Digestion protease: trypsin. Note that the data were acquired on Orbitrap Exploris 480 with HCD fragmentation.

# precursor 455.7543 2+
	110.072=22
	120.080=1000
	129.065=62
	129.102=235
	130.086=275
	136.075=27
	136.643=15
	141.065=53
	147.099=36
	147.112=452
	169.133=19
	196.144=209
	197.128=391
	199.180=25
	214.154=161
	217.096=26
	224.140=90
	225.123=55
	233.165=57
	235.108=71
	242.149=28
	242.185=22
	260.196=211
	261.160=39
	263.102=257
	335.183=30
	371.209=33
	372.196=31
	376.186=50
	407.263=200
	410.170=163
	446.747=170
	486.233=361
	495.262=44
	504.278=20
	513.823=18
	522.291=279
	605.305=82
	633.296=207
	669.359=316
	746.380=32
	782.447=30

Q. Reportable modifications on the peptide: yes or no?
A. None to report.

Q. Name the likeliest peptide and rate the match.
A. QLFDFLK
Est. probability: 99%
Also possible: none close

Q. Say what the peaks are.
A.
  120.080 imm F
  129.102 y1-H2O
  130.086 y1-NH3
  147.112 y1
  214.154 a2
  224.140 b2-H2O
  225.123 b2-NH3
  233.165 internal LF-CO
  235.108 internal FD-CO
  242.149 b2
  242.185 y2-H2O
  260.196 y2
  261.160 internal LF
  263.102 internal FD
  335.183 y5++
  371.209 b3-H2O
  376.186 internal LFD
  407.263 y3
  410.170 internal FDF
  446.747 parent-H2O++
  486.233 b4-H2O
  504.278 y4-H2O
  522.291 y4
  633.296 b5-H2O
  669.359 y5
  746.380 b6-H2O
  782.447 y6

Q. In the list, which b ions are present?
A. b2.

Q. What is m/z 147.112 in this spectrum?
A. The signal at m/z 147.112 is annotated y1: the last residue (K), charge 1+.

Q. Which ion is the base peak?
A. At m/z 120.080 the ion is imm F, which denotes the immonium ion of phenylalanine.